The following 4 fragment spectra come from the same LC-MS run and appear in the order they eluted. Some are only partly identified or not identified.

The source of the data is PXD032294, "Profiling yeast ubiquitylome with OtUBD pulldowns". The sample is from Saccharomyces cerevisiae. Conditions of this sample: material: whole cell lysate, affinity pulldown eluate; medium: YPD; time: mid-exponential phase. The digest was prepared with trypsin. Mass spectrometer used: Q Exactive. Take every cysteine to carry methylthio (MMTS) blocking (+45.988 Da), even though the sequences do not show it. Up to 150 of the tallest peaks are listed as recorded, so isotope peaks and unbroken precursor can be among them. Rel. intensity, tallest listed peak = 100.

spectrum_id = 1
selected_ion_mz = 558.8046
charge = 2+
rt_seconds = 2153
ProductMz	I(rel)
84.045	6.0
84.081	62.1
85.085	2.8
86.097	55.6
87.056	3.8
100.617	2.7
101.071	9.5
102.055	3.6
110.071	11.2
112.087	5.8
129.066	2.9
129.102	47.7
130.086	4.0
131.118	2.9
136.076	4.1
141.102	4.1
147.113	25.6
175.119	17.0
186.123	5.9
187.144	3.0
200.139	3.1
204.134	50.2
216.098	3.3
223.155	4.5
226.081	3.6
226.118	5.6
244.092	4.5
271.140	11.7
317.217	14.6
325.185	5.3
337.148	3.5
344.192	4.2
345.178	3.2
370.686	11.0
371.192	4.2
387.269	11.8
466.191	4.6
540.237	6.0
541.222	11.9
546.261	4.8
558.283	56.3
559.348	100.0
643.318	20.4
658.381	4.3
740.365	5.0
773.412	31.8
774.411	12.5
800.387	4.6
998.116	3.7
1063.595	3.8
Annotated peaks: no assignments
Potential peptides: not identified

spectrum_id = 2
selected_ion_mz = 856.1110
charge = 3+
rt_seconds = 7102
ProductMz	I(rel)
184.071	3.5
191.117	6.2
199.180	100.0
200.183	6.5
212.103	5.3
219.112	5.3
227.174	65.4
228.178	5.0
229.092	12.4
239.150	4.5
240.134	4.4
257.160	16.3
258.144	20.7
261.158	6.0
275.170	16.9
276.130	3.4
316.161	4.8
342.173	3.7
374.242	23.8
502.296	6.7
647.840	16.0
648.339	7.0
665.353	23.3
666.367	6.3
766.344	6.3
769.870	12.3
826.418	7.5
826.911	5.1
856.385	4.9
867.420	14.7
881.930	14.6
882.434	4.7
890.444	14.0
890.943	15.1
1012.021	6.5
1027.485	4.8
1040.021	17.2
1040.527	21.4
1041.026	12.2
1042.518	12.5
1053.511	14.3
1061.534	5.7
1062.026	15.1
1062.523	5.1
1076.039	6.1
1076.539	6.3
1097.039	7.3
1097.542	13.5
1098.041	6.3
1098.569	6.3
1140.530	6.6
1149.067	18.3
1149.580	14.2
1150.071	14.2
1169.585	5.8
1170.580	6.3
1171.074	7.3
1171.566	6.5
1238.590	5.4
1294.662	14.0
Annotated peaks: no assignments
Potential peptides: no reliable match

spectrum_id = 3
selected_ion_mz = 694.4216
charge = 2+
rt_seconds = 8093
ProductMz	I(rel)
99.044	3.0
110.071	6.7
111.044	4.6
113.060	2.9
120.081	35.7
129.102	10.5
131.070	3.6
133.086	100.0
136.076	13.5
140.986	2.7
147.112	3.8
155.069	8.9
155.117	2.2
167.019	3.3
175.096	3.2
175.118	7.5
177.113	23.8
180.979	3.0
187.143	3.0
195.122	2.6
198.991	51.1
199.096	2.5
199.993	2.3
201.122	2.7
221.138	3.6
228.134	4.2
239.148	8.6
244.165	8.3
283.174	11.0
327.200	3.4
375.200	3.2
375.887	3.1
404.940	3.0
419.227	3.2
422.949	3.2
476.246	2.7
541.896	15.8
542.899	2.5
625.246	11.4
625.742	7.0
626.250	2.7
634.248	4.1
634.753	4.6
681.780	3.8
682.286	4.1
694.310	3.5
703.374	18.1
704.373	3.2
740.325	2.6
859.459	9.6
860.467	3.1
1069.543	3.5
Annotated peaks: no assignments
Potential peptides: unidentified

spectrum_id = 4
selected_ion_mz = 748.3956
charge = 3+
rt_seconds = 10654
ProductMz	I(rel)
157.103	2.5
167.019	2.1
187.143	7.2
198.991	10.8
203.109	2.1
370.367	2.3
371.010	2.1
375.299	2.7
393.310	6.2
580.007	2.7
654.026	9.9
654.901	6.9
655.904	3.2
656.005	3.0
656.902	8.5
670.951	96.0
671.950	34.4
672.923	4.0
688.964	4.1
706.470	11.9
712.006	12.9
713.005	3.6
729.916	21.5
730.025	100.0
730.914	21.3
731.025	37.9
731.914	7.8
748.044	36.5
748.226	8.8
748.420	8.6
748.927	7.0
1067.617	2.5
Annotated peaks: no assignments
Potential peptides: unidentified